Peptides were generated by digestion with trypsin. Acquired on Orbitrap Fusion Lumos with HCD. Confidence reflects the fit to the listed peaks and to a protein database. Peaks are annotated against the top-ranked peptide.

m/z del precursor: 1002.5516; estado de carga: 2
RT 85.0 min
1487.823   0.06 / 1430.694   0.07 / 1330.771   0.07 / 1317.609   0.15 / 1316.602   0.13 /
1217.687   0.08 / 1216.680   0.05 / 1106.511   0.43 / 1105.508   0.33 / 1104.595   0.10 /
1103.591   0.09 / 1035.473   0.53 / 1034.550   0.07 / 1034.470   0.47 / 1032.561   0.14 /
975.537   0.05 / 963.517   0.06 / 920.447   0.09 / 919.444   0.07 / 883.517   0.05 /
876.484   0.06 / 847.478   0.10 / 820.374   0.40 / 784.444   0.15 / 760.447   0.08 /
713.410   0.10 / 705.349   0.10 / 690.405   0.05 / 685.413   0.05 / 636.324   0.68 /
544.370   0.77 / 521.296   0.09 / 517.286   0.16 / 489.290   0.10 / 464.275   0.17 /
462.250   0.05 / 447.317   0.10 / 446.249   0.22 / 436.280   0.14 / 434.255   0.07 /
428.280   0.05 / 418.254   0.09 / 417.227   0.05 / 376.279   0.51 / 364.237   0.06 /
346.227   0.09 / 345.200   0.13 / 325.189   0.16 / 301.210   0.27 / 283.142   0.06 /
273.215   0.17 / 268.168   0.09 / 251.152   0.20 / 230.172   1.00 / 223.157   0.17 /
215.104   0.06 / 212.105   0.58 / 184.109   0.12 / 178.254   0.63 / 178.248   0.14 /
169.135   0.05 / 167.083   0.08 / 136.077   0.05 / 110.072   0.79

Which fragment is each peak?
230.17 tag ion
345.20 b1
376.28 y1
418.25 a2
446.25 b2
447.32 y2
489.29 a3
517.29 b3
685.41 a5
690.41 y4
713.41 b5
784.44 b6
876.48 y5
883.52 b7
963.52 y6
1034.55 y7
1487.82 y12

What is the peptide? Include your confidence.
[TMT6plex]-DTAPVAVSASWNEAK[TMT6plex], probability 99%

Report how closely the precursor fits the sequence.
+7.8 ppm, based on a calculated m/z of 1002.5438.

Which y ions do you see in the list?
y1, y2, y4, y5, y6, y7 and y12.

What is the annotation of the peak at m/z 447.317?
Ion: y2. m/z: 447.317. Corresponds to the last 2 residues (AK), charge 1+.

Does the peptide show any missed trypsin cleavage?
No missed sites.